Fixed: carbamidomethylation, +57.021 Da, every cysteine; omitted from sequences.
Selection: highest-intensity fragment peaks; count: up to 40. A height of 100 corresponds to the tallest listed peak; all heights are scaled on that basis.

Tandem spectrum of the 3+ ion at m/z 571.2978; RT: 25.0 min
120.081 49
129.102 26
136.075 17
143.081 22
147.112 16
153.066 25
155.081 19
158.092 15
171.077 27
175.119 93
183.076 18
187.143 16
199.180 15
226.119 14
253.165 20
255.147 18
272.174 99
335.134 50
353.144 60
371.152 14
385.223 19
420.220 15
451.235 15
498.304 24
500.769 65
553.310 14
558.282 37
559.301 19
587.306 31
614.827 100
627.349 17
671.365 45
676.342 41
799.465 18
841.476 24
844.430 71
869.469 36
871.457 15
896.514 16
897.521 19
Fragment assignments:
175.119: y1
451.235: y3
226.119: y3^2+
676.342: y5
844.430: y7
500.769: y8^2+
558.282: y9^2+
614.827: y10^2+
671.365: y11^2+
183.076: b2
371.152: b4
158.092: y1-NH3
353.144: b4-H2O
155.081: a2
498.304: internal-LIDR
120.081: imm(F)
Likeliest peptide: (-18.01)-EASTLIDRPAPQFER (confidence 70%); anything else (confidence 30%)

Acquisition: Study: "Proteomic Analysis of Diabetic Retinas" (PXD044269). Species sampled: Mus musculus. Conditions of this sample: strain: C57BL/6J; material: retina; extract: global proteome (no glycan enrichment). The proteins had been digested by trypsin. Acquisition details: instrument LTQ Orbitrap Velos, fragmentation HCD.